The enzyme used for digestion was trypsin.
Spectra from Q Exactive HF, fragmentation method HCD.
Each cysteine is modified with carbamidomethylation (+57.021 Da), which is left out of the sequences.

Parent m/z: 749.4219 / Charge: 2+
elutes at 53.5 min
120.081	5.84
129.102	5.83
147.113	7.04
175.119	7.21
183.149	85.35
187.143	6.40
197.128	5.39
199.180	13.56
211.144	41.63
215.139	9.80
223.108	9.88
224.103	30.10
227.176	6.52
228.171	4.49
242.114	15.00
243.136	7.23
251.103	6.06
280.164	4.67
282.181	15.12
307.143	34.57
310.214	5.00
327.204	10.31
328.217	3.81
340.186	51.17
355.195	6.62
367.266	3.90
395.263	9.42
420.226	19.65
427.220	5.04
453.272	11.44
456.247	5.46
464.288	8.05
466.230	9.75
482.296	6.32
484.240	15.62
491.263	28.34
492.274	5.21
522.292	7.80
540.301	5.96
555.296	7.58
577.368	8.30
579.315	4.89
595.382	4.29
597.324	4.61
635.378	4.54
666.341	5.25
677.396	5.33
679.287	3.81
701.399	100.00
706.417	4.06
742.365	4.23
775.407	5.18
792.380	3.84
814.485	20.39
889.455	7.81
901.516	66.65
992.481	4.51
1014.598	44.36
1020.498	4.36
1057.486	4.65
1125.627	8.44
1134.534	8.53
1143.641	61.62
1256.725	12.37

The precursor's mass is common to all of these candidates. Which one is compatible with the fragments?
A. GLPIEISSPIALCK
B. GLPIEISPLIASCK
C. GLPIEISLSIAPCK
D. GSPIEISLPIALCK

Which one? D, GSPIEISLPIALCK. The number of matched b and y ions is 5 for A, 2 for B, 2 for C and 15 for D.

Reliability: secure
Peak assignments: y6 (701.399), internal PI-CO (183.149), y8 (901.516), y10 (1143.641), internal PIE (340.186), y9 (1014.598), internal PI (211.144), y2 (307.143), b3-H2O (224.103), y4 (491.263), y7 (814.485), y3 (420.226), b5 (484.240), internal PIA (282.181), b3 (242.114), y11 (1256.725), internal PIEI (453.272), a4 (327.204), internal IE-CO (215.139), b5-H2O (466.230), internal LPIA (395.263), y10-H2O (1125.627), internal PIALC (555.296), internal IE (243.136), y1 (147.113), b4 (355.195), internal PIEIS (540.301), y1-H2O (129.102), a5 (456.247), y12(2+) (677.396), b7-H2O (666.341), internal SPIE (427.220), b6-H2O (579.315), b6 (597.324)